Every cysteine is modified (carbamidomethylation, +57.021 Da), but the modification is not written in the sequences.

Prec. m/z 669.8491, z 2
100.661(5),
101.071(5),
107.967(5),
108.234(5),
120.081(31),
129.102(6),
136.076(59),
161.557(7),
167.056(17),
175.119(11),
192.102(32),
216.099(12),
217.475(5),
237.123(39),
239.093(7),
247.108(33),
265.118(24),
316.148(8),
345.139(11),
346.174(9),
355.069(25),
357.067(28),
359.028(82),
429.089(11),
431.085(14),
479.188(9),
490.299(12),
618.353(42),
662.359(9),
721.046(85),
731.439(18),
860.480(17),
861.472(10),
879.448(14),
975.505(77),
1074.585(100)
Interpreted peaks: 175.12 y1, 490.30 y4, 618.35 y5, 731.44 y6, 860.48 y7, 975.51 y8, 1074.59 y9, 265.12 b2, 247.11 b2-H2O, 346.17 b3-H2O, 237.12 a2, 316.15 int TVD, 101.07 immonium Q, 136.08 immonium Y
Putative IDs:
- YTVDELQTITR - 99%
Monoisotopic mass: 1337.6827 Da
Precursor mass error: +0.7 ppm
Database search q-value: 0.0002
Source protein: Glutamate dehydrogenase (bb8, Q9VCN3)
Order taken from the database: Y1-T2, T8-T10

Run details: In terms of species, the sample is from Drosophila melanogaster. The sample: strain: w1118; material: sperm from seminal vesicles; time: 7 days old; medium: cornmeal medium. The sample was digested using trypsin. The instrument in this experiment was Q Exactive.